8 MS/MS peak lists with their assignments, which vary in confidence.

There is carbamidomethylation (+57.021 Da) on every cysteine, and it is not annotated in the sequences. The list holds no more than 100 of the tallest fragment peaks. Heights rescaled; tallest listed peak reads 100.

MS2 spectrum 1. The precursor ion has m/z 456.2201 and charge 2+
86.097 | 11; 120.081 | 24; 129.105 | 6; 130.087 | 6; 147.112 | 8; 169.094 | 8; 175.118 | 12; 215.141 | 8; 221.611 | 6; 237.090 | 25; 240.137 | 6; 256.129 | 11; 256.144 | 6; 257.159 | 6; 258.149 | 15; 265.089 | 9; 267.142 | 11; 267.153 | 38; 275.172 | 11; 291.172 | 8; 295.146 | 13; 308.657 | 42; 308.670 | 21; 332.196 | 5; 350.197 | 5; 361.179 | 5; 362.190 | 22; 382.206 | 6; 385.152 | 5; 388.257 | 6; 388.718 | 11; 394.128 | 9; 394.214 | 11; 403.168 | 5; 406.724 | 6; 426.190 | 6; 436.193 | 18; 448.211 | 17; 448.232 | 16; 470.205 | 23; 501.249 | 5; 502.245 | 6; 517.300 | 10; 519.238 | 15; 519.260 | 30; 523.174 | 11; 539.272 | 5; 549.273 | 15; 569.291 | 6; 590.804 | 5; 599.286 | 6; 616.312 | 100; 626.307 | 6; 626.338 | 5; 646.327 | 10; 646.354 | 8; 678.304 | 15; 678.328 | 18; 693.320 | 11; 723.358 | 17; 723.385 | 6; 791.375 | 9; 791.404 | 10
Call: GMPGFSTSK (0.75)
Fragment matches: immonium F 120.081, y7²⁺ 362.190, y7 723.358, b7 678.304, y1 147.112, y6 626.307, y1-NH3 130.087, y5 569.291

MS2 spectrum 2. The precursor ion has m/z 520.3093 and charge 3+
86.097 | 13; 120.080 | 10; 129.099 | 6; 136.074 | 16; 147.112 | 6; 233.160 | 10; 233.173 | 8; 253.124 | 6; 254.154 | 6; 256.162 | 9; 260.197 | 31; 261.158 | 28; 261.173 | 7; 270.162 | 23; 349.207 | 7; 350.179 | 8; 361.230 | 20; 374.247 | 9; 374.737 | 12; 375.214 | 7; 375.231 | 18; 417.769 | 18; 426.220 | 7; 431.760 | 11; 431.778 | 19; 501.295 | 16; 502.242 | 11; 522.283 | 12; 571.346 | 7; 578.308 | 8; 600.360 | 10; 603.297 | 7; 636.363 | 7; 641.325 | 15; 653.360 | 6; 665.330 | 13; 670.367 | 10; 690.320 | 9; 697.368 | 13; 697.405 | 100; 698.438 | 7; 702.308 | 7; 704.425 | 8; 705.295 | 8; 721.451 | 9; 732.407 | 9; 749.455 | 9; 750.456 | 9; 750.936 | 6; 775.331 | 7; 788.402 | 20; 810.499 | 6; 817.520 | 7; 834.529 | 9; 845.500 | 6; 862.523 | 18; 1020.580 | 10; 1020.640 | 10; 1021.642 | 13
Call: RRPEPIIPVTQPR (0.70)
Fragment matches: y6 697.405, b4-H2O²⁺ 261.158, b4²⁺ 270.162, b7 862.523, b6²⁺ 375.231, immonium L/I 86.097, b4-NH3 522.283, b7²⁺ 431.760, y5 600.360, y9 1020.640, a6 721.451, b6-NH3 732.407, b6 749.455, b10-H2O²⁺ 571.346, b5 636.363, y6²⁺ 349.207, b7-NH3 845.500, y7 810.499

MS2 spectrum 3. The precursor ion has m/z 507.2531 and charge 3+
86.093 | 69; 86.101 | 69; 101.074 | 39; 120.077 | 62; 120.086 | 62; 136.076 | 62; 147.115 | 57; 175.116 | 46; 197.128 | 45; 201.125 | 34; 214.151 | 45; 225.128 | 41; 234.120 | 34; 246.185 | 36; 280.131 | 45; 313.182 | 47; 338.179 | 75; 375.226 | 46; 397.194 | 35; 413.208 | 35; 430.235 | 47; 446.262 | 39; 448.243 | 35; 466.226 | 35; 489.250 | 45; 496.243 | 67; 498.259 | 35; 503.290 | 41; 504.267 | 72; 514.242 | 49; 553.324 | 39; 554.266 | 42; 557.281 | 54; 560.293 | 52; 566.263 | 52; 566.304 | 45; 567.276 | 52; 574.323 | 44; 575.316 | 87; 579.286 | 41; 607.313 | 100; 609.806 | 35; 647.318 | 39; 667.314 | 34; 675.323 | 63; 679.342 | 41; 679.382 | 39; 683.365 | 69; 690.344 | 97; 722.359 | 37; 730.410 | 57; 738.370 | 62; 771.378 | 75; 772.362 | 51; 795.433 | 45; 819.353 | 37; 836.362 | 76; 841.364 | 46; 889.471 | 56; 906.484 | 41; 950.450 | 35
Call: no reliable match

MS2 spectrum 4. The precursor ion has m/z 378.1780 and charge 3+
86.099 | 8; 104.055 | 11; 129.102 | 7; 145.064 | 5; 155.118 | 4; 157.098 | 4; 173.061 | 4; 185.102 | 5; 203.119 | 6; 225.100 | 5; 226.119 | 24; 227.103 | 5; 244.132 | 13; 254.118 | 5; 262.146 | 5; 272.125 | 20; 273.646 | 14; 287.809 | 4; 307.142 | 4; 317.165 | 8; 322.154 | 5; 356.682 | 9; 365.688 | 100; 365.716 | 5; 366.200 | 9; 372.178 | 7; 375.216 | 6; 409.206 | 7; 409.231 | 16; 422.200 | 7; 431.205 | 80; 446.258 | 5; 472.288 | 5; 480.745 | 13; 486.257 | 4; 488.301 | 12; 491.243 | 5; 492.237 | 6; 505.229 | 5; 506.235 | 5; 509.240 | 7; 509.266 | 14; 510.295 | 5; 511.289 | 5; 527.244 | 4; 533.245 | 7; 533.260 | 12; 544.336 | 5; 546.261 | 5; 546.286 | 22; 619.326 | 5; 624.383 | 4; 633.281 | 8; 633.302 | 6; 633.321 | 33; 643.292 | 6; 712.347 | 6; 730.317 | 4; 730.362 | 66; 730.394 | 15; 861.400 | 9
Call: no peptide assigned

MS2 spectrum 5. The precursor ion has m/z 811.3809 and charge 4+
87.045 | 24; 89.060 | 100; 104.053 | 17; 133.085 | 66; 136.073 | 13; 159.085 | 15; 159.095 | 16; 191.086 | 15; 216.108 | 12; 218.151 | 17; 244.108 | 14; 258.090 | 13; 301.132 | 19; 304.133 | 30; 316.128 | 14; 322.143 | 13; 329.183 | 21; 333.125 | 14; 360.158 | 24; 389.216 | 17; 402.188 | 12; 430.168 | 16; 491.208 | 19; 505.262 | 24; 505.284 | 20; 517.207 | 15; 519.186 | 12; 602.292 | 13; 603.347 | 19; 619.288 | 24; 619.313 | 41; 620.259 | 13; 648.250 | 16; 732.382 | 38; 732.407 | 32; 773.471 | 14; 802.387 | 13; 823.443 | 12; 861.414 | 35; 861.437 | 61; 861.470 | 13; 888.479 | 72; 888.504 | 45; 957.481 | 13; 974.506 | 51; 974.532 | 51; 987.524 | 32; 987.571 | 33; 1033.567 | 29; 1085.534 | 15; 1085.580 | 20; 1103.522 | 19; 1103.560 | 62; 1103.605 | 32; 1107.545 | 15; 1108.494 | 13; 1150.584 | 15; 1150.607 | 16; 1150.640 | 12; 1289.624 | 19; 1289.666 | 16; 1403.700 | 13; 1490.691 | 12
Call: not identified

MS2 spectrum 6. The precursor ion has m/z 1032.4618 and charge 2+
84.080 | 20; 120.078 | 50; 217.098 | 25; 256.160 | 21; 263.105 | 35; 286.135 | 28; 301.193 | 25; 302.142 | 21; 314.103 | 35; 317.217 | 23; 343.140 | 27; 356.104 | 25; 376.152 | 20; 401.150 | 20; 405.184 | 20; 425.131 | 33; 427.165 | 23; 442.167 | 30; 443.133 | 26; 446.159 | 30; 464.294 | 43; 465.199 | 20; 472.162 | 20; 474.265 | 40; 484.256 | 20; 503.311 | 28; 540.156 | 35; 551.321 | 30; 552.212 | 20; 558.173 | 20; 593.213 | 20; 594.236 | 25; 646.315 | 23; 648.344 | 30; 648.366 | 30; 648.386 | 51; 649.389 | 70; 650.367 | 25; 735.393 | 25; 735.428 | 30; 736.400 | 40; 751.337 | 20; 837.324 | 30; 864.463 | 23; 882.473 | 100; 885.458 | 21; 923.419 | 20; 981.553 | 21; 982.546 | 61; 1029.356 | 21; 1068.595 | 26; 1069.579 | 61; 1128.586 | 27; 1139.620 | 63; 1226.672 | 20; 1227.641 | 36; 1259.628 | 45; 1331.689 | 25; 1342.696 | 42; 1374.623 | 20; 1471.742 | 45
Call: FDSNEEDSASVFSPSFGLK with an M+1 precursor (0.90)
Fragment matches: y8 882.473, y11 1139.620, immonium F 120.078, y4 464.294, y7 iso1 736.400, b2 263.105, y6 648.366, y5 551.321, b4-H2O 446.159, y7 735.393, y3 317.217, y8-H2O 864.463, y9 981.553, b5 593.213, immonium K-NH3 84.080

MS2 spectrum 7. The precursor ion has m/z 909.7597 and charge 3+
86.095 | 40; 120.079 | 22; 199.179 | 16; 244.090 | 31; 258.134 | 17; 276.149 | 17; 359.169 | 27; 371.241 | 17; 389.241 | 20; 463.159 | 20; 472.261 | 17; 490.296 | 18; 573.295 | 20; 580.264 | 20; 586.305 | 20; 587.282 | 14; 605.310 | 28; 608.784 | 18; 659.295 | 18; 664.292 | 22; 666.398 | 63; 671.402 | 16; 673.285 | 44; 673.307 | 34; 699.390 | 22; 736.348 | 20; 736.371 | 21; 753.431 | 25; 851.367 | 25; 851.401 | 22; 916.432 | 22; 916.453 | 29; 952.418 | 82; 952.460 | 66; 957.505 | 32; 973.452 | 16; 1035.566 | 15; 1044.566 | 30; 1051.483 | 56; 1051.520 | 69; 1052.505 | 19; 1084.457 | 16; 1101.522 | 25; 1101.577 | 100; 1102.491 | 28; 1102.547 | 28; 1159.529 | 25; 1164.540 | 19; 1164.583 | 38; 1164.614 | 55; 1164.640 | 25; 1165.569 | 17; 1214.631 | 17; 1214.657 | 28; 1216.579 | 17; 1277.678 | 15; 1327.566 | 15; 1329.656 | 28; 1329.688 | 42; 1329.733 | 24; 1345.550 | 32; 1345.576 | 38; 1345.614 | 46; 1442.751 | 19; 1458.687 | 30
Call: none found

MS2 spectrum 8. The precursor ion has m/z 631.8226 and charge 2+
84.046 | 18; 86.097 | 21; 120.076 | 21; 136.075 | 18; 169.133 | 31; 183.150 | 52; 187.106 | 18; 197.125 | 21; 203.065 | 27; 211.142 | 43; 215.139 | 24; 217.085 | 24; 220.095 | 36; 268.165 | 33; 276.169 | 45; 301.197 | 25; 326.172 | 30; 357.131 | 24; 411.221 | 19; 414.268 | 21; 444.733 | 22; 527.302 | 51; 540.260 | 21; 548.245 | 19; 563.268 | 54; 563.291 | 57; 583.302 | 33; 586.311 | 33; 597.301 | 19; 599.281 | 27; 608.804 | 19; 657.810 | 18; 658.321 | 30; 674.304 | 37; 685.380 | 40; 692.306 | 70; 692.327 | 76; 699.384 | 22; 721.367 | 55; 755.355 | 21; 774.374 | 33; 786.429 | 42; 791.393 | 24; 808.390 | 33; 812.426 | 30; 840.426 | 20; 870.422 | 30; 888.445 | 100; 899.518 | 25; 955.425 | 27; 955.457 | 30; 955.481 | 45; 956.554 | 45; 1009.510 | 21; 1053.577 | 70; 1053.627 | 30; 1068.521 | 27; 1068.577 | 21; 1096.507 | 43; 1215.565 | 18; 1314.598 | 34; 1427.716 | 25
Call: unidentified

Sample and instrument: Organism of origin: Homo sapiens. Shotgun proteome profiling of a human induced pluripotent stem cell line using a long monolithic silica C18 column without prefractionation. Replicate injections were measured to build a protein database; no experimental comparison is designed. The sample was digested using trypsin. Instrument used: TripleTOF 5600.